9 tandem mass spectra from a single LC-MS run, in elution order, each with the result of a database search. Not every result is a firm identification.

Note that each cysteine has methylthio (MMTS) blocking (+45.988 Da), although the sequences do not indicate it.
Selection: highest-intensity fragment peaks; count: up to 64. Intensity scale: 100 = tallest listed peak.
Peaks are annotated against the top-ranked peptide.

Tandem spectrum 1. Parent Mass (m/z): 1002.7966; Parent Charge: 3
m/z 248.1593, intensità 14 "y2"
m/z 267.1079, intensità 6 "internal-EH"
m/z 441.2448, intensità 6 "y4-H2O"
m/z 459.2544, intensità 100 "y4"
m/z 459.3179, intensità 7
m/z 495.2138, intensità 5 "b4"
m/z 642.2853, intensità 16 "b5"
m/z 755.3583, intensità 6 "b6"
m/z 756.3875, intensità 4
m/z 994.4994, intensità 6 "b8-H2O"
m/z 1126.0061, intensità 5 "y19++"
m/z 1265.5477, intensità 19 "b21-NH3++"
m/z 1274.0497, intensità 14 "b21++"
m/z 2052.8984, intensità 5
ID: EVEHFIKEVEGDDNDRIYENDPNTK via the M+1 peak (60%) or another sequence or form (40%)

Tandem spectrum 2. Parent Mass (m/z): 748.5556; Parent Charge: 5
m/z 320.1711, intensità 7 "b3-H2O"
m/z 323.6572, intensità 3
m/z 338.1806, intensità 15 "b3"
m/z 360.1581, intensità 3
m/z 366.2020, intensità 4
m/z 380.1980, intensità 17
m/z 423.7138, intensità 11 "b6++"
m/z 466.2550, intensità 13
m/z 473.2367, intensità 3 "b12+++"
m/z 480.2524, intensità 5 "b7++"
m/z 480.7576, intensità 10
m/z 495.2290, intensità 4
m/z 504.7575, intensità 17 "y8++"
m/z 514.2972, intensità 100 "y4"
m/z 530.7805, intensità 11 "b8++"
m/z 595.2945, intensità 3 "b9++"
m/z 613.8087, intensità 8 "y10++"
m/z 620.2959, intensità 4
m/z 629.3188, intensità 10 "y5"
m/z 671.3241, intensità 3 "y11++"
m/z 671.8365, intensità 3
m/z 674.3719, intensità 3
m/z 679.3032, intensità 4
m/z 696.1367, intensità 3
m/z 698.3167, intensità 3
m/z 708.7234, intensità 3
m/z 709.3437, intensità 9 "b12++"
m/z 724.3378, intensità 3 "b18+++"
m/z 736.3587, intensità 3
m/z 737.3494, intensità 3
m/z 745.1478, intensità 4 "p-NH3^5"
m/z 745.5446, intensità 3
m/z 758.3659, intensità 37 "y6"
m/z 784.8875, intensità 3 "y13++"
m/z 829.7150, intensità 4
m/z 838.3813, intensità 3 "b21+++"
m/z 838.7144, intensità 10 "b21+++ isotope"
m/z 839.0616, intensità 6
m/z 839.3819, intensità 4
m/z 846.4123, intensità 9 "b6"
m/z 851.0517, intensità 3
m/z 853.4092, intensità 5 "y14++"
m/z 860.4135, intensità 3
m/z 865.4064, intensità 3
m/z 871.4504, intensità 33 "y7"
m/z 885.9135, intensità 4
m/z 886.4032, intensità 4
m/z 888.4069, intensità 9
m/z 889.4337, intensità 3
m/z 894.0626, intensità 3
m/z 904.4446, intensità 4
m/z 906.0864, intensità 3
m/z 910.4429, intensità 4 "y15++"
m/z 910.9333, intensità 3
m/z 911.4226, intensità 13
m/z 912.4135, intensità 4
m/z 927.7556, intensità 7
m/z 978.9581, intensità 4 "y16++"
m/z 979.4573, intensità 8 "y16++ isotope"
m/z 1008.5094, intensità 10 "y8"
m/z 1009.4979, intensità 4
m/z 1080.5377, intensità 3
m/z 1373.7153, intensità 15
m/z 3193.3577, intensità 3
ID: SLHK[GG]EHLTEGGNM[Oxidation]AFHNHLNDFAHIEDPLER (85%) or another sequence or form (15%)

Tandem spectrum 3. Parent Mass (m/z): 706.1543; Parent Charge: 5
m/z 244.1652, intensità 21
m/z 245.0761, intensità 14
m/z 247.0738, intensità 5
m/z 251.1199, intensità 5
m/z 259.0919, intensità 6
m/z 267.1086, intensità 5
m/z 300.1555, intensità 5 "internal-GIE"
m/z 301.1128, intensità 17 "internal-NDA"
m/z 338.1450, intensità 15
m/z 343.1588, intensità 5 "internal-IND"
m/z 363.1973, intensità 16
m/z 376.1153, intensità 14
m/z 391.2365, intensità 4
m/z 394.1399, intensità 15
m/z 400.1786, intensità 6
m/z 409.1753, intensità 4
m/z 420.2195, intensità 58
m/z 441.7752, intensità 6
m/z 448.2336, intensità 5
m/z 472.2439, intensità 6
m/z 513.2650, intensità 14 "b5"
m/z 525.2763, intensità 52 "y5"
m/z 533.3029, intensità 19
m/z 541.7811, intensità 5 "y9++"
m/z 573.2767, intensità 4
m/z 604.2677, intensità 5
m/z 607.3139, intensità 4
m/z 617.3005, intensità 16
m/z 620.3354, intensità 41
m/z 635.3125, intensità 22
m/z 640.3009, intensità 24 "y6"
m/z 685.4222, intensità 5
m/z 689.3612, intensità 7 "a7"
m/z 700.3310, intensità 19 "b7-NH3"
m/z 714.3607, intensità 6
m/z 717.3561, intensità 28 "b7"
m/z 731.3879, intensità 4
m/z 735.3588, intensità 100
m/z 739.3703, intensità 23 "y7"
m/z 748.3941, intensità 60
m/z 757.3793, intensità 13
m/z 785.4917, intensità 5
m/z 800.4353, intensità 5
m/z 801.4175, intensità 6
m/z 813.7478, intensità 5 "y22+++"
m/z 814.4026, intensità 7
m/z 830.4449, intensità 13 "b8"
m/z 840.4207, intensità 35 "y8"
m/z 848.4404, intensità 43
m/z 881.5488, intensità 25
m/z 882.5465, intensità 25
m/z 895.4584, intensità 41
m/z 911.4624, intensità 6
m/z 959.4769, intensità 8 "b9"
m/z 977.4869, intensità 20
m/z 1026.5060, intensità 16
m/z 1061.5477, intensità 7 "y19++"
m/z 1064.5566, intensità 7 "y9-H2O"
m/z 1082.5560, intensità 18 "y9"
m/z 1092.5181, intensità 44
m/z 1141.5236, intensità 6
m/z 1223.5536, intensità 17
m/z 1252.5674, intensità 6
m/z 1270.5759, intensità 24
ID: VINDAFGIEEGLM[Oxidation]TTVHSLTATQK[Glutaryl]TVDGPSHK (40%) or another sequence or form (60%)

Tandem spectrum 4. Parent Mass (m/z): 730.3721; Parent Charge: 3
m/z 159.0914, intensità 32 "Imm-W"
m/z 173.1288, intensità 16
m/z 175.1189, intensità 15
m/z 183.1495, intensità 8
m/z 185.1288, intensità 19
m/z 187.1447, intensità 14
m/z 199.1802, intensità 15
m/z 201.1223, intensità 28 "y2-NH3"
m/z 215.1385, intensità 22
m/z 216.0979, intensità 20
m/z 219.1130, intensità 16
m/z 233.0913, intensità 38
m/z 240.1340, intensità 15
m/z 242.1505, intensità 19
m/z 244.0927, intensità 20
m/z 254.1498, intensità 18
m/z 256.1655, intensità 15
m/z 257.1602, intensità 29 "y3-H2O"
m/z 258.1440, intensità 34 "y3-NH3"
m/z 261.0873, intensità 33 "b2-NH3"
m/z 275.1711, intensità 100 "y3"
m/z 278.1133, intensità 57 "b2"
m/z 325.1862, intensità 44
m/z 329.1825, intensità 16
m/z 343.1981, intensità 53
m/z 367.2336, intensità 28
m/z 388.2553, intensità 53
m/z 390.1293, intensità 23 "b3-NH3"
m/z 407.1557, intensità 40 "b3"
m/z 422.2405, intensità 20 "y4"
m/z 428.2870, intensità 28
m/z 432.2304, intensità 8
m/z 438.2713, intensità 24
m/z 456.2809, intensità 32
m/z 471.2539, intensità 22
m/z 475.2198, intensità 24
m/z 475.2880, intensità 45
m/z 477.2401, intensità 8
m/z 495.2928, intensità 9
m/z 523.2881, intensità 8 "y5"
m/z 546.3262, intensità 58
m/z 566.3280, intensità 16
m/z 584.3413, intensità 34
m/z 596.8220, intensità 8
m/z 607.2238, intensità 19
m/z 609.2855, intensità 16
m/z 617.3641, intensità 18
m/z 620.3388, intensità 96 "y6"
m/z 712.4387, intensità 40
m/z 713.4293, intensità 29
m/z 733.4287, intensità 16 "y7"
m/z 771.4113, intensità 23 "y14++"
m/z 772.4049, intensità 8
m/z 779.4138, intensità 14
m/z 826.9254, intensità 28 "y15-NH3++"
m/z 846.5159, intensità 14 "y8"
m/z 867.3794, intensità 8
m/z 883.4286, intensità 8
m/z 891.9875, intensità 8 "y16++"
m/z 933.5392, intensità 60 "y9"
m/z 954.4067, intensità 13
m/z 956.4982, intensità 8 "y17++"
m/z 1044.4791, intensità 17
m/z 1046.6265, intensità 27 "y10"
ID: YNEIQGWDHLSLLPTFGAK (99%)

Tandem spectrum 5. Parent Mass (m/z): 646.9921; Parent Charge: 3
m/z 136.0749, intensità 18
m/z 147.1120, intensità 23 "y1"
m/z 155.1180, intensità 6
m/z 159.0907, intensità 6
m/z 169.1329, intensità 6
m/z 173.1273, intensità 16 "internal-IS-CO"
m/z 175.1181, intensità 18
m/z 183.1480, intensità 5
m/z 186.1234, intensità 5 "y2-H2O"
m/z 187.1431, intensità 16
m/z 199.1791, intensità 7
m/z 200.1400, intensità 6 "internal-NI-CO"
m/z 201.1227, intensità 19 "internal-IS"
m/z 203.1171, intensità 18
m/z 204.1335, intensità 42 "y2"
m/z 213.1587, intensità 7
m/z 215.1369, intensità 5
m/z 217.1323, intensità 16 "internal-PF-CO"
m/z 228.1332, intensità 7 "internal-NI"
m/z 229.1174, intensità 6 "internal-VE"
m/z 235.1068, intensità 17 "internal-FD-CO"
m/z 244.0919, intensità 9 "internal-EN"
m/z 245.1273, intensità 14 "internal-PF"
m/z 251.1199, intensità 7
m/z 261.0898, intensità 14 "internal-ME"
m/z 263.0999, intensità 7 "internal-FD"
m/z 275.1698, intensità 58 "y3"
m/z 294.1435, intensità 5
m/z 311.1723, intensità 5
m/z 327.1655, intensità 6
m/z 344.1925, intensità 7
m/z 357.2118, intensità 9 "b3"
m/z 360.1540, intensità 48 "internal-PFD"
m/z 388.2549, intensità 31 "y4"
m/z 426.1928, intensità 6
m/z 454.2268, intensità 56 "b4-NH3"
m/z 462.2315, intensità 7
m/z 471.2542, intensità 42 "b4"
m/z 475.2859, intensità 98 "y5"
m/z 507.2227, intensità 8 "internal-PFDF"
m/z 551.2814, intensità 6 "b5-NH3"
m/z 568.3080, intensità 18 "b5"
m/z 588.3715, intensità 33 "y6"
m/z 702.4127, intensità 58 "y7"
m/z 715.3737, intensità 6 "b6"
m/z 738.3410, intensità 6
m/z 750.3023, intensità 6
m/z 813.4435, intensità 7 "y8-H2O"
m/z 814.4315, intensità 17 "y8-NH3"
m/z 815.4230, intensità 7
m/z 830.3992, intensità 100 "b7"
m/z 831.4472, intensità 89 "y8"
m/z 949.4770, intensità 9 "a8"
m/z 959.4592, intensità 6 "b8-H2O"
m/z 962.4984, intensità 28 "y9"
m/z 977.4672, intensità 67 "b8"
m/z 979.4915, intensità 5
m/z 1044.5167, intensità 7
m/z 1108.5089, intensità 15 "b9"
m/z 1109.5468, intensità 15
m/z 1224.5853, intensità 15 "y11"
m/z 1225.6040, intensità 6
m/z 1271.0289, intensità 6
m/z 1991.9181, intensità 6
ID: KVENPFDFMENISLAGK (99%)

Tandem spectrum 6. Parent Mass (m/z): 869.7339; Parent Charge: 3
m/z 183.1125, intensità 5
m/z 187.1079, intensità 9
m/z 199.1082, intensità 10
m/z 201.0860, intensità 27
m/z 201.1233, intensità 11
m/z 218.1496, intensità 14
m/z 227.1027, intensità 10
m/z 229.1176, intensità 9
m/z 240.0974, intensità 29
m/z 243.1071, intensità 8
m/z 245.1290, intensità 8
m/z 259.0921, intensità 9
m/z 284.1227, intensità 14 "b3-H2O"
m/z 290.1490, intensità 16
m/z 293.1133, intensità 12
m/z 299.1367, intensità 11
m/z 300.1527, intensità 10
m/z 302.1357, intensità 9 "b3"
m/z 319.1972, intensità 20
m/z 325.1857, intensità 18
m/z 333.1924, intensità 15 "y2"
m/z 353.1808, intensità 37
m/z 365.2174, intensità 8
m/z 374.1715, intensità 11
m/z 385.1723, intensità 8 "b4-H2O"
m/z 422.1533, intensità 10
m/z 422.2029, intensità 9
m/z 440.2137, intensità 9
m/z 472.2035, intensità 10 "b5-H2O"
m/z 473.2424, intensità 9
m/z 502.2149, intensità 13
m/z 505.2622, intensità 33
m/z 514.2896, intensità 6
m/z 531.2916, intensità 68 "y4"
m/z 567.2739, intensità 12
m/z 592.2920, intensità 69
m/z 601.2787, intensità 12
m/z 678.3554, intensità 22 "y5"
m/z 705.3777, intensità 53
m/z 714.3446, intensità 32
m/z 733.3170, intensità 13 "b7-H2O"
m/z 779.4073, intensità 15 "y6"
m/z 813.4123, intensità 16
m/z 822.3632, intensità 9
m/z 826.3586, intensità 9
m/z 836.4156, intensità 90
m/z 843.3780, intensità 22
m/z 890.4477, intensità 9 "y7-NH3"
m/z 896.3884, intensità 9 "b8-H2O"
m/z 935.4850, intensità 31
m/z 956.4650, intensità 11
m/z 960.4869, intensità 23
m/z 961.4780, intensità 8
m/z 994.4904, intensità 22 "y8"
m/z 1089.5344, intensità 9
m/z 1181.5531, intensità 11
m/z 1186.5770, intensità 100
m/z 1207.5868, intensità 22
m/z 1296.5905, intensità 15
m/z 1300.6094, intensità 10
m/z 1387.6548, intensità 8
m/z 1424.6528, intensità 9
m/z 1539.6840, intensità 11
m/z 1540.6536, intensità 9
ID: ETATSNFYYYEELSQTFPTWK via the M+2 peak (90%)

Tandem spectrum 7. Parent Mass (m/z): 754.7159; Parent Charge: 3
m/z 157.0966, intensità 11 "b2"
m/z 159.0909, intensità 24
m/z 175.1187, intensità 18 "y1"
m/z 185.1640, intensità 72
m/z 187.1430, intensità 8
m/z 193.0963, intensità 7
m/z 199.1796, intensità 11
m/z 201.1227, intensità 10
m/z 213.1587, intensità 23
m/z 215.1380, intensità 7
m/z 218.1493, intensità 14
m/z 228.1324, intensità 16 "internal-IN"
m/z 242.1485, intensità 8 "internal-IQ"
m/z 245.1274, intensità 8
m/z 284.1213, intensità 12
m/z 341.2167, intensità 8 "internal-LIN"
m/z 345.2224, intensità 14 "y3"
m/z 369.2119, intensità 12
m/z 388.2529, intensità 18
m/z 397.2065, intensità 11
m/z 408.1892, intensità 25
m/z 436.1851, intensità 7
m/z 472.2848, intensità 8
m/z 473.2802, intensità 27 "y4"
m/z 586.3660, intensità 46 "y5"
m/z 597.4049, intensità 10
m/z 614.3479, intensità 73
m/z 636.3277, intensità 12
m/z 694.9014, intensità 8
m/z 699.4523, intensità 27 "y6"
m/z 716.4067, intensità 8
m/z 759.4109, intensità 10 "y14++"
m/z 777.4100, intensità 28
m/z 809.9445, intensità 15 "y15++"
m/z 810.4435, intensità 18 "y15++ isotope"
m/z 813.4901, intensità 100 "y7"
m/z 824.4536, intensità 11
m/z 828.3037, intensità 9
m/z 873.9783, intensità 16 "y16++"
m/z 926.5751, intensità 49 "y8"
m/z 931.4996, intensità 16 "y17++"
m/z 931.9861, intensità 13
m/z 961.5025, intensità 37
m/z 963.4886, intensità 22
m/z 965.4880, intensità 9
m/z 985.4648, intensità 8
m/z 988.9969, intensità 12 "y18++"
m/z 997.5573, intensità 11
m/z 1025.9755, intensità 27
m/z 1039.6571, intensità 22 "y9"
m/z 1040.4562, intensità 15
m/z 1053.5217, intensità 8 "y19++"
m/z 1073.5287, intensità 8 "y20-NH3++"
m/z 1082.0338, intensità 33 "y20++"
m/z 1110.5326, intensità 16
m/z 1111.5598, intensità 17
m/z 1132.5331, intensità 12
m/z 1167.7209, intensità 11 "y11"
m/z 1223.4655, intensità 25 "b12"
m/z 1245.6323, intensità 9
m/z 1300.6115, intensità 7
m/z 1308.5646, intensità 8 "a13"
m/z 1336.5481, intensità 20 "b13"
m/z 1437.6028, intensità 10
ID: VGEDDQTEAQGALINLIQGLR with a sodium ion in place of a proton (+21.982 Da); the site is not settled (90%)

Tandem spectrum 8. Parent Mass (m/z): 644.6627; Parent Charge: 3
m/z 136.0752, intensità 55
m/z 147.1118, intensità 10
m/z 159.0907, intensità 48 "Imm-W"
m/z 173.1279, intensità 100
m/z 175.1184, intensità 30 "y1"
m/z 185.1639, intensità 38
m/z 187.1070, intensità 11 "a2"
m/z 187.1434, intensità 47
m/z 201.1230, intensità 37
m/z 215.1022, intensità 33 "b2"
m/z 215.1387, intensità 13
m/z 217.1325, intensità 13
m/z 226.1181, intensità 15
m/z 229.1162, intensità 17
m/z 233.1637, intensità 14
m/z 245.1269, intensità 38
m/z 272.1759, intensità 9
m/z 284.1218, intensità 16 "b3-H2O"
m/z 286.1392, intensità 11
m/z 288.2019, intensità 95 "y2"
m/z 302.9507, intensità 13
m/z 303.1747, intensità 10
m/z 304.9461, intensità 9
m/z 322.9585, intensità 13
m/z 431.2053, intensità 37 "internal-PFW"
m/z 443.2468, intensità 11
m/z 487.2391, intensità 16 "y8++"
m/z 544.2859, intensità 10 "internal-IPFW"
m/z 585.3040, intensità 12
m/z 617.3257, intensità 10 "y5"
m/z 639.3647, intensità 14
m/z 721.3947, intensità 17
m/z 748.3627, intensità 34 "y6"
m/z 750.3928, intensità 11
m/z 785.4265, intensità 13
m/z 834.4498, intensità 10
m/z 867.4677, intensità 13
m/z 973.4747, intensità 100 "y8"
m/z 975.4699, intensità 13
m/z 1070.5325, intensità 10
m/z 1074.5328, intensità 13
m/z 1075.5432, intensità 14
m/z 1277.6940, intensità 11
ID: VDSIPFWLPQMDVDIR via the M+1 peak (90%)

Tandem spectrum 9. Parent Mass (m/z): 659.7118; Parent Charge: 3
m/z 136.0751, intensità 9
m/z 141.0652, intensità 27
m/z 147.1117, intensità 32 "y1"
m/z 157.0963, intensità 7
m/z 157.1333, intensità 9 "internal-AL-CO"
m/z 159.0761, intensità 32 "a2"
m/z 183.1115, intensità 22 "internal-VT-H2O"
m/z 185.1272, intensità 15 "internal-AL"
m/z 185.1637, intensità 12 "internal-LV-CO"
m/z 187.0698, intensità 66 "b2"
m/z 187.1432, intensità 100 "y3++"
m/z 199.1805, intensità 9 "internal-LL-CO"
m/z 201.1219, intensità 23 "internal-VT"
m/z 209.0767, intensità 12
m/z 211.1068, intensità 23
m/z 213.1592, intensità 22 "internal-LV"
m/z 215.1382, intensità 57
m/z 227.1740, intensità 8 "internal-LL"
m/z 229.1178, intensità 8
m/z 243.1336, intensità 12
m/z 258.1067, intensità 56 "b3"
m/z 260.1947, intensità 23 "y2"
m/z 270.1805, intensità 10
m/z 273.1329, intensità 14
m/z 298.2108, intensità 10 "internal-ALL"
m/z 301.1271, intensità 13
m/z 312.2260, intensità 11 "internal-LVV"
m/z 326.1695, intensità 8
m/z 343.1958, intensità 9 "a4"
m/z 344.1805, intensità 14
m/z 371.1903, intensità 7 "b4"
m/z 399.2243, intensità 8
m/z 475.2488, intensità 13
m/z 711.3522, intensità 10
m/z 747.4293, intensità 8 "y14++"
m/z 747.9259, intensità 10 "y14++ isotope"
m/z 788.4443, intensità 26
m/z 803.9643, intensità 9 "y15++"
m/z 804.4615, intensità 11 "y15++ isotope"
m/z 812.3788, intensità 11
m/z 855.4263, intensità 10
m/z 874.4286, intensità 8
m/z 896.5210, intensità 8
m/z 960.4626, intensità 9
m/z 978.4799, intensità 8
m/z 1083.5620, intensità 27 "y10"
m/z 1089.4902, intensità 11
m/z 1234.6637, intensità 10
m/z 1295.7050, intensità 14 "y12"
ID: GEALLVVLVSSVTEANIIK + a sodium ion in place of a proton (+21.982 Da) (site open) (90%)

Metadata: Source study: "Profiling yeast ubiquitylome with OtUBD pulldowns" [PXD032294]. The sample was obtained from Saccharomyces cerevisiae. Recorded for this sample: material: whole cell lysate, affinity pulldown eluate; medium: YPD; time: mid-exponential phase. Enzyme used for proteolysis: trypsin. MS instrument: Q Exactive.